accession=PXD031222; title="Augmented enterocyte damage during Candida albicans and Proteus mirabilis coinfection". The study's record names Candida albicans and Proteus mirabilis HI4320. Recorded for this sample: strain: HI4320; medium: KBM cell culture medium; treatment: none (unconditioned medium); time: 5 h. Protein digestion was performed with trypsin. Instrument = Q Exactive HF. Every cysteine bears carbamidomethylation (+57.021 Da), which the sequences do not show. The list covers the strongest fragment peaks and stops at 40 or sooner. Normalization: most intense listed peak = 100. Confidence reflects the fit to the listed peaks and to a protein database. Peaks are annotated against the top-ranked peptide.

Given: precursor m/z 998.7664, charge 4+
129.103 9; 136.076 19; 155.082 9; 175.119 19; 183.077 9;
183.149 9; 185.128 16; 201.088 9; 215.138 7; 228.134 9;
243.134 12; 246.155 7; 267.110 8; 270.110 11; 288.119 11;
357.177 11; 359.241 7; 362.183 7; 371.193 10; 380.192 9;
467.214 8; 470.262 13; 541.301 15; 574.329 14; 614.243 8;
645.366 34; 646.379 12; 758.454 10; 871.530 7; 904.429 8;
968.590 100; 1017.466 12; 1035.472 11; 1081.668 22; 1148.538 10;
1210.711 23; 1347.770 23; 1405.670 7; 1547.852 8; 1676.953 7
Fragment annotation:
136.08,imm(Y)
175.12,y1
183.08,int(EA-H2O)
185.13,int(LA)
201.09,int(EA)
215.14,int(TI)
228.13,b3
243.13,int(EL)
246.16,y2
267.11,int(HE)
270.11,int(AES-H2O)
288.12,int(AES)
357.18,b4
359.24,y3
362.18,int(LHE-H2O)
371.19,int(IEAG)
380.19,int(LHE)
470.26,b5
541.30,b6
574.33,y5
645.37,y6
758.45,y7
871.53,y8
904.43,b9
968.59,y9
1017.47,b10-H2O
1035.47,b10
1081.67,y10
1210.71,y11
1347.77,y12
1405.67,b14
1676.95,y15
Call: AGVELAFDTMIEAGIIAESAYYESLHELPLIANTIAR, probability 0.99
Modifications: none
Chemical formula: C180H283N43O57S
Matched intensity: 87%
Bond coverage: 19 of 36
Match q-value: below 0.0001
Order not fixed by the main ion series: A1-V3, F7-T9, I11-G14, I15-Y22, E23-L25, N33-T34